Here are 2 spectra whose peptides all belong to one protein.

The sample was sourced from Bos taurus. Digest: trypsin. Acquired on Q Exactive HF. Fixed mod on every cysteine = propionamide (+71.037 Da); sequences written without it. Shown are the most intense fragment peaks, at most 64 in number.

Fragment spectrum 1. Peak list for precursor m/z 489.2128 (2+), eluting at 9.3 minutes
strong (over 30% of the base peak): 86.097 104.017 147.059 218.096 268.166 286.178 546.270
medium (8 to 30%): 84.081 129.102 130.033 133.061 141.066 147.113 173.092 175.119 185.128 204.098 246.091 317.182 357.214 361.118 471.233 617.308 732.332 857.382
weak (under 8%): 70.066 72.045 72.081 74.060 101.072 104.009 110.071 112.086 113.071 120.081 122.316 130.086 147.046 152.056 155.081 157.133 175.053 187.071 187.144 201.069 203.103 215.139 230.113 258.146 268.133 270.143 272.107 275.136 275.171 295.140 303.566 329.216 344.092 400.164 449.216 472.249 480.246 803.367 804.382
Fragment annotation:
147.113 → y1
275.171 → y2
449.216 → y3
546.270 → y4
617.308 → y5
732.332 → y6
803.367 → y7
246.091 → b2
361.118 → b3
129.102 → y1-H2O
130.086 → y1-NH3
258.146 → y2-NH3
147.059 → a1
218.096 → a2
400.164 → internal PCQ
70.066 → imm P
84.081 → imm K-NH3
101.072 → imm Q
Sequence: CADAPCQK
Conf.: firm
Could also be: -

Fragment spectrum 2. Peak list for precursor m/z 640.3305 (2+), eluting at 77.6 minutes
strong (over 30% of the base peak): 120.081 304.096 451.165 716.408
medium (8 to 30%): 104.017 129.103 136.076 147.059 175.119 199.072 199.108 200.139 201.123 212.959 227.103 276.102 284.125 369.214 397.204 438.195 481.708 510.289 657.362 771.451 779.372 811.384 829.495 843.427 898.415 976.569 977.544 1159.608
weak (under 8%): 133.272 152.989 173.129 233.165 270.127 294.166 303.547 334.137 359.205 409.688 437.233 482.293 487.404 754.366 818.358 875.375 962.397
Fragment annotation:
175.119 → y1
359.205 → y3
716.408 → y6
829.495 → y7
976.569 → y8
304.096 → b2
451.165 → b3
147.059 → a1
276.102 → a2
173.129 → internal LS-CO
201.123 → internal LS
120.081 → imm F
Sequence: CEFLPFLSPR
Conf.: firm
Could also be: -

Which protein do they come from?
Dihydropyrimidine dehydrogenase [NADP(+)] (DPYD, Q28007).

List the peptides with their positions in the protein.
CADAPCQK (82-89), CEFLPFLSPR (385-394).

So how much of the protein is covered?
2% of the sequence (18 out of 1025 residues).